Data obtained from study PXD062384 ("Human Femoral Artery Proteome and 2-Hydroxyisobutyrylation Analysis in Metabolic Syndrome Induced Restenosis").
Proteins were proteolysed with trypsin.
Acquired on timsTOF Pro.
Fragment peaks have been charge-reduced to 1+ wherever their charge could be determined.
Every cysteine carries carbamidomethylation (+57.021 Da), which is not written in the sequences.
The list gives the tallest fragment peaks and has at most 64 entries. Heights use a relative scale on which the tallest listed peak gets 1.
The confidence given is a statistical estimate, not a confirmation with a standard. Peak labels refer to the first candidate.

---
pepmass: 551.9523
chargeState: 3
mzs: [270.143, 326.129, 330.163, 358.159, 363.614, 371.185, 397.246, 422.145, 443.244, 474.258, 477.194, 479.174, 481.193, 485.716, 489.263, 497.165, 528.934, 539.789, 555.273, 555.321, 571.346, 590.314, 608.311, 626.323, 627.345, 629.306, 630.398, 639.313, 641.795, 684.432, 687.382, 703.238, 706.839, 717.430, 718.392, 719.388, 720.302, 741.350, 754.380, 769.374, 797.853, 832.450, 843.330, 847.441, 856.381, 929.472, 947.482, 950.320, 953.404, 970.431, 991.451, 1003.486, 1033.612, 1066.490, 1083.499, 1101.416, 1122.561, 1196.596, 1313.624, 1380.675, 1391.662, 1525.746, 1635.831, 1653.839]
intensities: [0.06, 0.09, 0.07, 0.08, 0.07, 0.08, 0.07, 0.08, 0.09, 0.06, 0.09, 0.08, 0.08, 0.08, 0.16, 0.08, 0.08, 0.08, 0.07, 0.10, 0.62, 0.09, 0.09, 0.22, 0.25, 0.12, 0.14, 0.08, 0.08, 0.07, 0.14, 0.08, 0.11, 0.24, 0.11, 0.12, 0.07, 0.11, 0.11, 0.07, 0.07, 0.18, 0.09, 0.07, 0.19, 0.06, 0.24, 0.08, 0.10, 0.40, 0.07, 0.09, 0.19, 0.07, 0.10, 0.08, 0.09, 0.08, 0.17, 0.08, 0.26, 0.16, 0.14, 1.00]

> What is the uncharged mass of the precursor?
1652.835 Da; that is (m/z − 1.00728) times 3.

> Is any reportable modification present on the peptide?
Yes, namely deamidation on N8.

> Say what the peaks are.
* 489.263 = y4
* 626.323 = y5
* 741.350 = y6
* 371.185 = y6++
* 856.381 = y7
* 970.431 = y8
* 485.716 = y8++
* 1083.499 = y9
* 1196.596 = y10
* 706.839 = y12++
* 1525.746 = y13
* 571.346 = b5
* 684.432 = b6
* 754.380 = b13++
* 608.311 = y5-H2O
* 953.404 = y8-NH3
* 477.194 = y8-NH3++
* 1066.490 = y9-NH3
* 639.313 = b11-NH3++
* 1391.662 = b12-NH3
* 1653.839 = precursor
* 497.165 = int(N(+0.98)DHE)

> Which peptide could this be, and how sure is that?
{"KLTDIINN(+0.98)DHENVK": "98%"}

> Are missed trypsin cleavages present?
n = 1; after K1.

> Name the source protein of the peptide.
Glycerol-3-phosphate dehydrogenase 1-like protein (GPD1L, Q8N335), residues 51 to 64.

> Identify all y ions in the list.
y4, y5, y6, y7, y8, y9, y10, y12 and y13.